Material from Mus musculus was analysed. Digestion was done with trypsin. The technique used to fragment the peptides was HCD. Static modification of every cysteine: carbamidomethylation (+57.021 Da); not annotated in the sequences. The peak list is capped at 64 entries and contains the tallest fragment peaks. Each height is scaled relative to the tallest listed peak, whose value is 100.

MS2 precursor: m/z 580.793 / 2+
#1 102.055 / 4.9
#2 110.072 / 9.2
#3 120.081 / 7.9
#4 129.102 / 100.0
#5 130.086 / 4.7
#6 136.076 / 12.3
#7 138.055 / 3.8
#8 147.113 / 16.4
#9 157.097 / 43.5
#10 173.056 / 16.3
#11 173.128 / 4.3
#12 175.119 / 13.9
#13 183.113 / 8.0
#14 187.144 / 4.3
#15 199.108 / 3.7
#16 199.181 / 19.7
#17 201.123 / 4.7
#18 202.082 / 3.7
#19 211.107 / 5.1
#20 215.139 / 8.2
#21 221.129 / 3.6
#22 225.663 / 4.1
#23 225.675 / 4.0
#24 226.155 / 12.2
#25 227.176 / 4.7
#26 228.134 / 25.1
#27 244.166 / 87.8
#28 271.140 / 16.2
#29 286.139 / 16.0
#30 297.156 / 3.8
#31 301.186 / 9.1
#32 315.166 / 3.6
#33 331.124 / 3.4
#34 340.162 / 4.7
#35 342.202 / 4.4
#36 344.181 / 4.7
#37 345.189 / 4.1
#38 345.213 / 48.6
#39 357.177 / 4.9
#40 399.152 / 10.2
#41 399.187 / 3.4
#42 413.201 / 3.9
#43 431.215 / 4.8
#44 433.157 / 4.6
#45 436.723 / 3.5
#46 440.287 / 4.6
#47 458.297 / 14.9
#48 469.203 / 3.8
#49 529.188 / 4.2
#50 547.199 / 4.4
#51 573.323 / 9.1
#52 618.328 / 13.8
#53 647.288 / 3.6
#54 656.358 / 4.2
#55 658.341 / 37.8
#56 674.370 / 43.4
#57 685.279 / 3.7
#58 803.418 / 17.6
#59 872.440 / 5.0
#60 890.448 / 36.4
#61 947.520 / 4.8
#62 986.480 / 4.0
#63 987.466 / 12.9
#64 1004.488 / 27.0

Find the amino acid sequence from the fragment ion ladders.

The 2+ precursor at m/z 580.793 corresponds to a neutral mass of 1159.571 Da.

With water plus a proton (19.018) as the starting point, the y ladder from the C-terminus reads:
y1 147.113: +128.095 = K
y2 244.166: +97.053 = P
y3 345.213: +101.047 = T
y4 458.297: +113.084 = L/I
y5 573.323: +115.026 = D
y6 674.370: +101.047 = T
y7 803.418: +129.048 = E
y8 890.448: +87.030 = S
y9 1004.488: +114.040 = N
The whole peptide (MH+) lies 156.09 above the last y ion, matching tentatively R, or G + V, order unknown

b series read N-terminus first; origin at a proton (1.007):
b ion 157.097: +156.090 = tentatively R, or G + V, order unknown
b ion 271.140: +114.043 = N

Combined: [156.090 Da]NSETDLTPK. These steps give only the mass of each gap. Each L may be isoleucine.

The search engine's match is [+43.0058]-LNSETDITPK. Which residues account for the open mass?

[+43.0058]-L weighs 156.090, for the gap of 156.090.
Whole peptide: calculated 1159.572 Da, measured 1159.571.

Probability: 0.90
Annotation: imm E at 102.055 | a1 at 129.102 | y1-17 at 130.086 | y1 at 147.113 | b1 at 157.097 | internal IT-28 at 187.144 | internal TP at 199.108 | internal NS at 202.082 | internal IT at 215.139 | y2-18 at 226.155 | y2 at 244.166 | b2 at 271.140 | internal NSE at 331.124 | b3-18 at 340.162 | y3 at 345.213 | internal TDIT at 431.215 | internal SETD at 433.157 | y8-18^2 at 436.723 | y4-18 at 440.287 | y4 at 458.297 | b4-18 at 469.203 | y5 at 573.323 | y6-18 at 656.358 | y6 at 674.370 | b6-18 at 685.279 | y7 at 803.418 | y8-18 at 872.440 | y8 at 890.448 | y9-18 at 986.480 | y9-17 at 987.466 | y9 at 1004.488